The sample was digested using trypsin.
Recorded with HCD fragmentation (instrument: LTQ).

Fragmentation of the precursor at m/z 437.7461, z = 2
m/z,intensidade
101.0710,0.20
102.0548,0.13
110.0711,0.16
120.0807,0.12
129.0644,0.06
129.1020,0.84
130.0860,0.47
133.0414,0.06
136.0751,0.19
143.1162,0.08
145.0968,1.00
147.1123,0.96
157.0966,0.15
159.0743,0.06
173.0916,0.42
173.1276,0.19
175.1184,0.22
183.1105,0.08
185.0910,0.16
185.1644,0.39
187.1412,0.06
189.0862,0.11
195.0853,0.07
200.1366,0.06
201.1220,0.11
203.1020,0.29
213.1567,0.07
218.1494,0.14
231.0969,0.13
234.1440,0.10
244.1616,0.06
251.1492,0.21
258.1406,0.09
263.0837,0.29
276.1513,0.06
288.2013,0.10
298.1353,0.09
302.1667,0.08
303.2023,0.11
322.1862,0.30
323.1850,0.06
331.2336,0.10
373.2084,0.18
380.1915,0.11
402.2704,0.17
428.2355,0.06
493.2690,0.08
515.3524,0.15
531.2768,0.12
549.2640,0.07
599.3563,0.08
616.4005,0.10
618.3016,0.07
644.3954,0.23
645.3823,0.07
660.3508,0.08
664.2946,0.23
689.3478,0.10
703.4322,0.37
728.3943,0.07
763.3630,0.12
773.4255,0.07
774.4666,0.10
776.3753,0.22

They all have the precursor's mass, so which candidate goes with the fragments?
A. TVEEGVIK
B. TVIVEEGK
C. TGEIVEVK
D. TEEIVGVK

The peptide is TEEIVGVK (D).

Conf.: high, 99%
Ions assigned: 102.0548 imm E | 129.1020 y1-H2O | 130.0860 y1-NH3 | 147.1123 y1 | 203.1020 a2 | 231.0969 b2 | 303.2023 y3 | 402.2704 y4 | 515.3524 y5 | 644.3954 y6
Looks chimeric with: TASTLAIAK, charge 2, m/z 438.26; its peaks: 173.0916 b2 | 218.1494 y2 | 331.2336 y3 | 616.4005 y6 | 703.4322 y7 | 774.4666 y8